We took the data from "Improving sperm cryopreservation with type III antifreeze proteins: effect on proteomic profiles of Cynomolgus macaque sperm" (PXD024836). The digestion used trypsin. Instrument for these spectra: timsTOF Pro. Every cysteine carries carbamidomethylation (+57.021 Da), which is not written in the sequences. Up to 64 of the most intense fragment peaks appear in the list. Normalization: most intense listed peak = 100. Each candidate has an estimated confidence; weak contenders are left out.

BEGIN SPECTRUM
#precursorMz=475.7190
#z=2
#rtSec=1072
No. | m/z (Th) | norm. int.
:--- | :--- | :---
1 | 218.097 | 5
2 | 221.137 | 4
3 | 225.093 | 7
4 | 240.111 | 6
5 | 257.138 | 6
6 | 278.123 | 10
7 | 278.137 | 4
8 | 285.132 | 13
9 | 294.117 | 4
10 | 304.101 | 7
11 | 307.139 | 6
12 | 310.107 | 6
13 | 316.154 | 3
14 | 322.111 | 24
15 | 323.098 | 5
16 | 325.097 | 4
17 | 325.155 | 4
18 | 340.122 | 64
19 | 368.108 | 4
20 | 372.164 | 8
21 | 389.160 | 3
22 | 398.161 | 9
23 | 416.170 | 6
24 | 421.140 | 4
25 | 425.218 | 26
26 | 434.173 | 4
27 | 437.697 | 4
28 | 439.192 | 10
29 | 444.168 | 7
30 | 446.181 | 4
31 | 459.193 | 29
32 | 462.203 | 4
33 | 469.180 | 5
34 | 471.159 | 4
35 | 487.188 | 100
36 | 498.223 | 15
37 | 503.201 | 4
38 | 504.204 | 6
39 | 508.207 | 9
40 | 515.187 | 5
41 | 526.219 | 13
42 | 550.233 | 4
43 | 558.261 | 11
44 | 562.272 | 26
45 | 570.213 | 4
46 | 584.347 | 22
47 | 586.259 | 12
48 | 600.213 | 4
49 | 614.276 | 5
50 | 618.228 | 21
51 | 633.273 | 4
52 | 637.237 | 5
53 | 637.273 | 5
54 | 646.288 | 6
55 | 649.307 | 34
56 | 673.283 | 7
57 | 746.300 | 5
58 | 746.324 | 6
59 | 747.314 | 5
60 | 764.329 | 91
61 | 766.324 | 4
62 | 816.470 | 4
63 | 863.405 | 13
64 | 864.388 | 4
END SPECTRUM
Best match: SVDSHFMK
Chance of being right: 99%
Mods: none; Chemical formula: C41H63N11O13S; Monoisotopic mass: 949.4328 Da; Bond coverage: 6 of 7; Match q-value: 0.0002; Precursor neutral mass: 949.423 Da; Specificity: one end was not made by the enzyme; Stretches of unproven order: M7-K8
Peak labels:
  316.15 y5-H2O^2
  322.11 internal DSH-H2O
  325.16 y5^2
  340.12 internal DSH
  372.16 internal SHF
  389.16 b4
  416.17 internal HFM
  425.22 y3
  487.19 internal DSHF
  498.22 a5
  503.20 internal SHFM
  508.21 b5-H2O
  526.22 b5
  562.27 y4
  649.31 y5
  673.28 b6
  746.32 y6-H2O
  747.31 y6-NH3
  764.33 y6
  863.41 y7